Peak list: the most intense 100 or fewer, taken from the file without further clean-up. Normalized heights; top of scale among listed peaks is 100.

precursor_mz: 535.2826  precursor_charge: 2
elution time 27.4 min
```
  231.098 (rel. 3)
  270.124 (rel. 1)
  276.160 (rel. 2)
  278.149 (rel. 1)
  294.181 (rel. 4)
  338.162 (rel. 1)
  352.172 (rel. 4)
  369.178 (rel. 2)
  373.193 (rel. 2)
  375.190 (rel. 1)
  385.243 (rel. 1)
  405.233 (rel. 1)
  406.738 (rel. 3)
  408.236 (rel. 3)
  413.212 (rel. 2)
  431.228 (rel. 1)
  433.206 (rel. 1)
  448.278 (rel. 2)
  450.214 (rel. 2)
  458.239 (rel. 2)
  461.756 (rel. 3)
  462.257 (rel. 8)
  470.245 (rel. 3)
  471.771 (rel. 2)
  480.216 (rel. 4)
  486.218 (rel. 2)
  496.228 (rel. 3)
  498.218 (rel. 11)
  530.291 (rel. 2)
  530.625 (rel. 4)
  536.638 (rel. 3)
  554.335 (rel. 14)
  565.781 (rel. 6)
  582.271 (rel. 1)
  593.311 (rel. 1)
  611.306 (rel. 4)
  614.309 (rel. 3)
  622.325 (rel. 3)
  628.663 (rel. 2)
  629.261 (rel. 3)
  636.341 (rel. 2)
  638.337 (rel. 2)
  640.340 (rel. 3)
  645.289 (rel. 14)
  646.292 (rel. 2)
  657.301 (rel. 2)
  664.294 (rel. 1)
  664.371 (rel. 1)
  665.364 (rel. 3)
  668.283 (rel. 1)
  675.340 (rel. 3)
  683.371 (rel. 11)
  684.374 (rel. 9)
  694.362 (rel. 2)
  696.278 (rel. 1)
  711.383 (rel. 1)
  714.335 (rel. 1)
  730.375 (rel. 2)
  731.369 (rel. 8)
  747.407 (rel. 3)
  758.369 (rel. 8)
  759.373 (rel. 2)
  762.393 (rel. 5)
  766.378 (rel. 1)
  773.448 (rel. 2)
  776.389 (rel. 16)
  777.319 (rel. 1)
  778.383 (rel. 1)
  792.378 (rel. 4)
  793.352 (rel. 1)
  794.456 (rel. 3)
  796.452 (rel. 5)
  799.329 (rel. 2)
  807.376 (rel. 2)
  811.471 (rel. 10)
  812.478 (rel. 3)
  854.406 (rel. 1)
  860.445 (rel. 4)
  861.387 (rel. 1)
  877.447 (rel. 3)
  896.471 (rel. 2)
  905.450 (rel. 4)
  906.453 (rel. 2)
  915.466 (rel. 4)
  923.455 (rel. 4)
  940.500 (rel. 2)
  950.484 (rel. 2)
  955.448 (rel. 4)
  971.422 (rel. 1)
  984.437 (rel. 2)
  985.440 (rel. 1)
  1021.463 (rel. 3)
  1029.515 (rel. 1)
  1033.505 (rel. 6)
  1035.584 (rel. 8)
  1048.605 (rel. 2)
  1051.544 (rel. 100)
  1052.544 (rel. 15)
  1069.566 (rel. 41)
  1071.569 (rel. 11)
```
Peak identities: 231.10: a2; 294.18: y2; 369.18: b3-H2O; 461.76: y7-H2O(2+); 498.22: b4-H2O; 554.34: y4; 645.29: b5-H2O; 646.29: b5-H2O 13C; 665.36: y5-H2O; 683.37: y5; 684.37: y5 13C; 758.37: b6-H2O; 759.37: b6-H2O 13C; 776.39: b6; 794.46: y6-NH3; 811.47: y6; 812.48: y6 13C; 905.45: b7-H2O; 906.45: b7-H2O 13C; 923.46: b7; 940.50: y7
Assignment: EEKEFLFK 99%
Modified residues: none
Formula: C51H76N10O15
Calculated monoisotopic mass: 1068.5492 Da
Mass error: +1.4 ppm
Intensity explained: 26%
Backbone bonds with an ion: 6 of 7
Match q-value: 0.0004
Measured neutral mass: 1068.551 Da
Order taken from the database: F5-L6

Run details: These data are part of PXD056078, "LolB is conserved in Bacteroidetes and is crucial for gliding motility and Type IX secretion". The biological material was derived from Flavobacterium johnsoniae. Protein digestion was performed with trypsin. The mass spectrometer was timsTOF Pro.